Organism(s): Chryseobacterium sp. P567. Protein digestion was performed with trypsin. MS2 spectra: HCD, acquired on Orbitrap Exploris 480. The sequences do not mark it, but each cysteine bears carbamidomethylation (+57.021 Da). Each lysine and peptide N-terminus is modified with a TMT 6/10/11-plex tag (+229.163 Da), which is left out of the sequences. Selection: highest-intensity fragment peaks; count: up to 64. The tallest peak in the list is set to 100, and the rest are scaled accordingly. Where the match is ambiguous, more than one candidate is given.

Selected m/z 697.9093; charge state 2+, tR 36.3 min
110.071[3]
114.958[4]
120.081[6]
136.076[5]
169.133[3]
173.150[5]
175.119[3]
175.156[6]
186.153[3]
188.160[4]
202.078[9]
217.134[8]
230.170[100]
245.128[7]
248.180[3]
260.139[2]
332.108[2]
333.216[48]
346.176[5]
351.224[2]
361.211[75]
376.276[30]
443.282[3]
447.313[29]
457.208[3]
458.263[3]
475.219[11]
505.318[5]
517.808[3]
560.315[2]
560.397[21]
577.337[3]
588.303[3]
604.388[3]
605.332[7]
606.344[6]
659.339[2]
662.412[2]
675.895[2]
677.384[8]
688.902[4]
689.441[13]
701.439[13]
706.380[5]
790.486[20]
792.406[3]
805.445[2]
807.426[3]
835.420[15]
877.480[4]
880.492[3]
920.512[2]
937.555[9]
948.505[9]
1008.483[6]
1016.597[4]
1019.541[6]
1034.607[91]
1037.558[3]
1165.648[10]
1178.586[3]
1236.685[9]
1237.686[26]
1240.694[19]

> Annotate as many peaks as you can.
| m/z | ion |
|---|---|
| 376.28 | y1 +K |
| 447.31 | y2 +A |
| 560.40 | y3 +I |
| 689.44 | y4 +E |
| 790.49 | y5 +T |
| 937.56 | y6 +F |
| 1034.61 | y7 +P |
| 517.81 | y7++ |
| 361.21 | b1 +M |
| 458.26 | b2 +P |
| 605.33 | b3 +F |
| 706.38 | b4 +T |
| 835.42 | b5 +E |
| 948.51 | b6 +I |
| 1019.54 | b7 +A |
| 1016.60 | y7-H2O |
| 333.22 | a1 |
| 577.34 | a3 |
| 807.43 | a5 |
| 920.51 | a6 |
| 688.90 | precursor-H2O++ |
| 217.13 | int. PF-CO |
| 245.13 | int. PF |
| 346.18 | int. PFT |
| 475.22 | int. PFTE |
| 588.30 | int. PFTEI |
| 659.34 | int. PFTEIA |
| 120.08 | imm F |
| 230.17 | whole tag |

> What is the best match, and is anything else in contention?
MPFTEIAK
Est. probability: 99%

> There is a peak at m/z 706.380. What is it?
The ion b4 accounts for m/z 706.380: the first 4 residues (MPFT), charge 1+.

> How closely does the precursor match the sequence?
A theoretical m/z of 697.9095 puts the error at -0.3 ppm.

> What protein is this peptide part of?
AsnC family transcriptional regulator (EG352_19950, A0A1Z3W8L0, Chryseobacterium indologenes), residues 22 to 29; it is shared, with other genes numbering 2.